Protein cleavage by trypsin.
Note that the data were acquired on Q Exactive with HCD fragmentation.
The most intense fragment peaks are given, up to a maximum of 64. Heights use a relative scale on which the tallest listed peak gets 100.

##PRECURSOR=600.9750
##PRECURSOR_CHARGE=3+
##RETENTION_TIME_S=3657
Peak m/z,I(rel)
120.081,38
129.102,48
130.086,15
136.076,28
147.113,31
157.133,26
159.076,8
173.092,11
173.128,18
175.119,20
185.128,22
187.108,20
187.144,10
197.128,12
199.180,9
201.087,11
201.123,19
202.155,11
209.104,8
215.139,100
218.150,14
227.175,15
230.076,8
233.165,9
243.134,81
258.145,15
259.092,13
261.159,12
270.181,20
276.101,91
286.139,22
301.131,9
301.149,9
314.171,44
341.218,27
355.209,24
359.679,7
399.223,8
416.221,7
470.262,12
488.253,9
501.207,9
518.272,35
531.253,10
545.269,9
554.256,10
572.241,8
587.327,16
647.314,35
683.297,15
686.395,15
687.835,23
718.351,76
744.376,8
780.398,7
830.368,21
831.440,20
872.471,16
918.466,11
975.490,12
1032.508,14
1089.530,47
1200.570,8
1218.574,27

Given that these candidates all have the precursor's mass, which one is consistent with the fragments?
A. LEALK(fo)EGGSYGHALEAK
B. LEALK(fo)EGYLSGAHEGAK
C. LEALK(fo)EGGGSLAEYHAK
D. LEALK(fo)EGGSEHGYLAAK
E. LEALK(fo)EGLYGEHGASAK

C fits best.

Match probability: 90%
Peak assignments:
m/z 147.113: y1
m/z 218.150: y2
m/z 355.209: y3
m/z 518.272: y4
m/z 647.314: y5
m/z 718.351: y6
m/z 359.679: y6(2+)
m/z 831.440: y7
m/z 416.221: y7(2+)
m/z 918.466: y8
m/z 975.490: y9
m/z 1032.508: y10
m/z 1089.530: y11
m/z 545.269: y11(2+)
m/z 1218.574: y12
m/z 687.835: y13(2+)
m/z 744.376: y14(2+)
m/z 243.134: b2
m/z 314.171: b3
m/z 129.102: y1-H2O
m/z 130.086: y1-NH3
m/z 201.123: y2-NH3
m/z 1200.570: y12-H2O
m/z 215.139: a2
m/z 157.133: int AL-CO
m/z 173.092: int EA-CO
m/z 185.128: int AL
m/z 201.087: int EA
m/z 209.104: int HA
m/z 258.145: int GSL
m/z 270.181: int LK(fo)
m/z 286.139: int K(fo)E
m/z 301.131: int YH
m/z 341.218: int ALK(fo)
m/z 399.223: int LK(fo)E
m/z 470.262: int EALK(fo)
m/z 501.207: int AEYH
m/z 136.076: immonium Y